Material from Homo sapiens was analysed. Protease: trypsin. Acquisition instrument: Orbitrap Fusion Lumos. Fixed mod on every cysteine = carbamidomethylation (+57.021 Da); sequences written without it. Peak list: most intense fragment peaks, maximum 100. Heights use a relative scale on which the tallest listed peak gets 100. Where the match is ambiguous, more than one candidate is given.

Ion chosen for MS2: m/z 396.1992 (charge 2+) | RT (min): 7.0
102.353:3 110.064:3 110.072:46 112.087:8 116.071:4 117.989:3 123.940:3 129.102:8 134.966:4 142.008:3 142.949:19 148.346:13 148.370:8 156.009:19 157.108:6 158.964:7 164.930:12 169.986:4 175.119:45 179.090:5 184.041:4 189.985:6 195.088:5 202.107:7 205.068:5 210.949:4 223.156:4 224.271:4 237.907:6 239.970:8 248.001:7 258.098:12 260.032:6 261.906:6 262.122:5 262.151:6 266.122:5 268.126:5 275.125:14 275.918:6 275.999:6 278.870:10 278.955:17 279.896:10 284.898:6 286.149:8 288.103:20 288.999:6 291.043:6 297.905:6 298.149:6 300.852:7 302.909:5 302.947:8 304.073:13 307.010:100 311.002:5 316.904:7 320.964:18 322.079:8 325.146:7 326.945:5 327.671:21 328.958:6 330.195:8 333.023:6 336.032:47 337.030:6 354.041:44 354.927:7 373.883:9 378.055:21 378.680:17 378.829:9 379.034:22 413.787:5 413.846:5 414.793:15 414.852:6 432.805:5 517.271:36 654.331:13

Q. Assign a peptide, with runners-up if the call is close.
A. HHGAVDR
Confidence in the match: 0.85

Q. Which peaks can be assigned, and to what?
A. Imm-H at 110.072, Imm-R-NH3 at 112.087, y1-H2O at 157.108, y1 at 175.119, b2 at 275.125, y6(2+) at 327.671, y5 at 517.271, y6 at 654.331

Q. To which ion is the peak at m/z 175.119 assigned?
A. You are looking at y1 at m/z 175.119, which corresponds to the last residue (R), charge 1+.